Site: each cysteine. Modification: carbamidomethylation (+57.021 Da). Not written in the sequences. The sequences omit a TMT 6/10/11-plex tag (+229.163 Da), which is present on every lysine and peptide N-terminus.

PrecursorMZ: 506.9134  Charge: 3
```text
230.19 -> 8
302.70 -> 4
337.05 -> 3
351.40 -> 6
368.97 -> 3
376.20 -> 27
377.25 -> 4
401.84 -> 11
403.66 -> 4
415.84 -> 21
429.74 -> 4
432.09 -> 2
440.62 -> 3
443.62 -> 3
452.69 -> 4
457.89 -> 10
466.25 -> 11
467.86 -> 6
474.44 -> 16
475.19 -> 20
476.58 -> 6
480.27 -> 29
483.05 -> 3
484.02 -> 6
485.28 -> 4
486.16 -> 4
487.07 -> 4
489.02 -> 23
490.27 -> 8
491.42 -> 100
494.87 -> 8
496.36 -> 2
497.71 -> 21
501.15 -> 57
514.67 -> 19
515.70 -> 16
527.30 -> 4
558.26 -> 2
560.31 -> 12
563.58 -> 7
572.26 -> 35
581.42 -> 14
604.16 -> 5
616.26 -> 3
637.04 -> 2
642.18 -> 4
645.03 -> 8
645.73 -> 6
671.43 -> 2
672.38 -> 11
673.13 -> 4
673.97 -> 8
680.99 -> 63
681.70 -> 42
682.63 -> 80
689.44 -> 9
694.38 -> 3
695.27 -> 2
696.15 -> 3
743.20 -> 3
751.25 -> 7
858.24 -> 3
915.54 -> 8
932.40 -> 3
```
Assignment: CVATN[Deamidated]AHGTDSR, more likely than not, 75%
Neutral mass: 1517.718 Da
Fragment assignments: 429.74 (y8²⁺), 480.27 (y9²⁺), 501.15 (precursor-H2O³⁺), 560.31 (b3), 572.26 (b9²⁺), 672.38 (y6), 743.20 (y7), 858.24 (y8)

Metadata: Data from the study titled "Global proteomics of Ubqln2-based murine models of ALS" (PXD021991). Organisms in this study: Homo sapiens and Mus musculus. Sample conditions: material: hippocampus; tmt channels: Ubqln2 knockout and wild type littermates mixed; method: TMT10-plex SPS-MS3, Orbitrap Fusion; fraction: 7. The sample was digested using trypsin. Acquired with CID fragmentation. Low-resolution MS/MS; allow 0.5 m/z on fragment masses.